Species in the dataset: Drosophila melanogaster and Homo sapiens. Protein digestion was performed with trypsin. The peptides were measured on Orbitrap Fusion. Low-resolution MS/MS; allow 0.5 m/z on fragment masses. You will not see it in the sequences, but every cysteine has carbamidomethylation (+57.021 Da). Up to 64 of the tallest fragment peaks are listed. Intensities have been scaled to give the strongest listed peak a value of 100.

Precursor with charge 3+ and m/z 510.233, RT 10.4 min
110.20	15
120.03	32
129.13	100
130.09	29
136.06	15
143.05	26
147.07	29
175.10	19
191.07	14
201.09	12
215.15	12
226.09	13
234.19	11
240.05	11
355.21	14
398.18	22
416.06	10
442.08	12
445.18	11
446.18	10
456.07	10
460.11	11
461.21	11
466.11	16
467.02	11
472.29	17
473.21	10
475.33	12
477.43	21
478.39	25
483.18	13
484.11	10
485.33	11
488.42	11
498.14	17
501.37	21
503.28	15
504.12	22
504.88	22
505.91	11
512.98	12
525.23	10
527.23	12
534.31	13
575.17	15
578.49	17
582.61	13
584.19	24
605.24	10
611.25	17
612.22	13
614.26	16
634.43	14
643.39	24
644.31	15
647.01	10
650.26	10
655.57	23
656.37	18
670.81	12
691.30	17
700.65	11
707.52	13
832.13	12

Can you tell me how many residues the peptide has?
A total of 12 residues.

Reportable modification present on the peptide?
No.

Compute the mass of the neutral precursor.
Result 1527.677 Da; calc: (m/z − 1.00728) × 3.

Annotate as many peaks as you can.
- 147.07: y1 +K
- 355.21: y3 +HA
- 483.18: y4 +Q
- 584.19: y5 +T
- 478.39: y8 2+ +EEL
- 611.25: y10 2+ +HE
- 691.30: y11 2+ +C
- 445.18: b3 +FCH
- 129.13: y1-H2O
- 110.20: imm. H
- 120.03: imm. F

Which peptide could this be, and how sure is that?
FCHEEELTQHAK
Probability: 0.99

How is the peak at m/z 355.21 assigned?
The m/z 355.21 peak is y3, meaning the last 3 residues (HAK), charge 1+.

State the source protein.
Zinc finger 30C (zf30C, O44122, Drosophila melanogaster), residues 68 to 79.

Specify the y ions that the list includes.
y1, y3, y4, y5, y8, y10 and y11.

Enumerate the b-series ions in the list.
b3.